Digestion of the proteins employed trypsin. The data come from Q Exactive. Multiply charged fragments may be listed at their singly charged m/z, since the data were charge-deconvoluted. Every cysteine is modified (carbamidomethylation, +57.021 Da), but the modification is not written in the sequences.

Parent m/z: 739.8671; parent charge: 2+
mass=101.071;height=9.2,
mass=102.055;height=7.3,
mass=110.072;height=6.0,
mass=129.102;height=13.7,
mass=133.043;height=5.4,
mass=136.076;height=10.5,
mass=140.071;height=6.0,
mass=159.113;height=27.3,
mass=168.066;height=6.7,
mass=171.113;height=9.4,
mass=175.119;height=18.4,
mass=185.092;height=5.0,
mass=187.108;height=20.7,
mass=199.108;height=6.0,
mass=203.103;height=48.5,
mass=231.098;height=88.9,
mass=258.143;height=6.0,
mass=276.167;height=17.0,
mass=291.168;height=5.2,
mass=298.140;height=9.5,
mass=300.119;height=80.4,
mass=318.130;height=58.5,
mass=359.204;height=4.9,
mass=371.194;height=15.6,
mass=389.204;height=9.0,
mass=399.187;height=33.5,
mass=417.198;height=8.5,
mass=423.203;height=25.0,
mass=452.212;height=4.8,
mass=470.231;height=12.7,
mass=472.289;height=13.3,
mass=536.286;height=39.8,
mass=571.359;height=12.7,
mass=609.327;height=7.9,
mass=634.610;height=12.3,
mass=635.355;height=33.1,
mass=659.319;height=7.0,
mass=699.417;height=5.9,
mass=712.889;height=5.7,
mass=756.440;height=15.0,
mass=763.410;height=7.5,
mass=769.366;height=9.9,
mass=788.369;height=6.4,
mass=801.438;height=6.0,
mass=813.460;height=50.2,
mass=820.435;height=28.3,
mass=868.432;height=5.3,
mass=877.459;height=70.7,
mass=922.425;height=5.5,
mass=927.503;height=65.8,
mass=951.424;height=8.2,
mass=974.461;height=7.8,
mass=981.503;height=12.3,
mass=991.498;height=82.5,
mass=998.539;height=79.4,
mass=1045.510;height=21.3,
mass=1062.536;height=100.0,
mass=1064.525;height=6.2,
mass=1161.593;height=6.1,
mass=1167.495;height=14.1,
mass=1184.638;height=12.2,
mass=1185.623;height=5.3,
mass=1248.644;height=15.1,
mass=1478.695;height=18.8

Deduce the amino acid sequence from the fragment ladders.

With a charge of 2+, the precursor at m/z 739.8671 amounts to 1477.720 Da as a neutral molecule.

Take water plus a proton (19.018) as the start and read the y series from the C-terminus:
y1 175.119: +156.101 = R
y2 276.167: +101.048 = T
y3 423.203: +147.036 = M(+15.99)
y4 536.286: +113.083 = L/I
y5 635.355: +99.069 = V
y6 763.410: +128.055 = Q
y7 820.435: +57.025 = G
y8 877.459: +57.024 = G
y9 991.498: +114.039 = N
y10 1062.536: +71.038 = A
y12 1248.644: +186.108 = a mass that would fit S + V
From the last y ion up to MH+: 230.08 = a mass that would fit E + T

The b series goes from the N-terminus, and its starting value is a proton (1.007):
b2 231.098: +230.091 = a mass that would fit E + T, or M + V
b3 318.130: +87.032 = S
b4 417.198: +99.068 = V

These steps get as far as [230.091]SVANGGQVLM[Oxidation]TR, leaving the gaps open. L is written for L/I.

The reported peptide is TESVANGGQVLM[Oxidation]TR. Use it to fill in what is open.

TE weighs 230.090, for the gap of 230.091.
The peptide's calculated mass is 1477.719 Da.

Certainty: high, 99%
Fragment annotation:
mz,ion
1062.536,y10
231.098,b2
991.498,y9
300.119,b3-H2O
998.539,y10-CH4SO
877.459,y8
927.503,y9-CH4SO
318.130,b3
813.460,y8-CH4SO
203.103,a2
536.286,y4
399.187,b4-H2O
635.355,y5
820.435,y7
159.113,int. SV-CO
423.203,y3
1045.510,y10-NH3
187.108,int. SV
175.119,y1
276.167,y2
1248.644,y12
756.440,y7-CH4SO
472.289,y4-CH4SO
571.359,y5-CH4SO
1184.638,y12-CH4SO
171.113,int. VA
101.071,imm(Q)
389.204,a4
417.198,b4
763.410,y6
102.055,imm(E)
258.143,int. SVA
699.417,y6-CH4SO
359.204,y3-CH4SO